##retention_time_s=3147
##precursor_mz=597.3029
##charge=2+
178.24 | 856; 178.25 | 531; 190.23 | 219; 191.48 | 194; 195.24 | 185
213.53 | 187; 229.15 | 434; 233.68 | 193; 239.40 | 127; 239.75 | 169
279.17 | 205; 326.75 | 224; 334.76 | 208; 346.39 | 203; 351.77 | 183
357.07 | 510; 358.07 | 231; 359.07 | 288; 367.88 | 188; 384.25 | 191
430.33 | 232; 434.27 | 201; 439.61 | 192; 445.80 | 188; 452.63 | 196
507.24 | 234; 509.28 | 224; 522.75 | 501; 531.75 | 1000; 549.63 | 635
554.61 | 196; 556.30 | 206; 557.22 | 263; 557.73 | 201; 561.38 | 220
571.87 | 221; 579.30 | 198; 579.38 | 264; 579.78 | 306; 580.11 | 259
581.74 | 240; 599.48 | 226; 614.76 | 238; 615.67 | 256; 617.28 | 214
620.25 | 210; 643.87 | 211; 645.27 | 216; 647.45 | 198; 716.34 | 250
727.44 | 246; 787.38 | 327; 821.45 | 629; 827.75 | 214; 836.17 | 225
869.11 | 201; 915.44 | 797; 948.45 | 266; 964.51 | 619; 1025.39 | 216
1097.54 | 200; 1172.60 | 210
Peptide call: SPREM(+15.99)VAQFL 0.99
Calculated monoisotopic mass: 1192.5910 Da | Precursor mass error: +0.2 ppm | Intensity explained: 18% | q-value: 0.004 | Protein match: Transforming growth factor beta activator LRRC33 (NRROS, Q86YC3) | Species: Homo sapiens | Observed mass: 1192.591 Da
Peak annotations:
y2	279.17
b9-18^2	522.75
b9^2	531.75
b5	617.28
b6	716.34
b7	787.38
b8	915.44

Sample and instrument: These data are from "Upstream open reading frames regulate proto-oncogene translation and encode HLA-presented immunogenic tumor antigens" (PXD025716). The biological source of the sample is Homo sapiens. Immunopeptidome study searching for HLA class I ligands derived from upstream open reading frames (uORFs) in malignant and benign tissues to find tumor-associated antigens. This deposit holds only benign CD34-enriched hematopoietic progenitor cells from five donors, each measured in 3 to 5 technical replicate injections. Experimental condition: material: CD34-enriched hematopoietic progenitor cells from mobilized blood; clinical group: benign (no hematological malignancy); extract: HLA class I peptides (W6/32 immunoaffinity); method: nano-LC-MS/MS, Orbitrap Fusion Lumos, CID, positive. The peptides were not produced by a protease digestion step. The technique used to fragment the peptides was CID.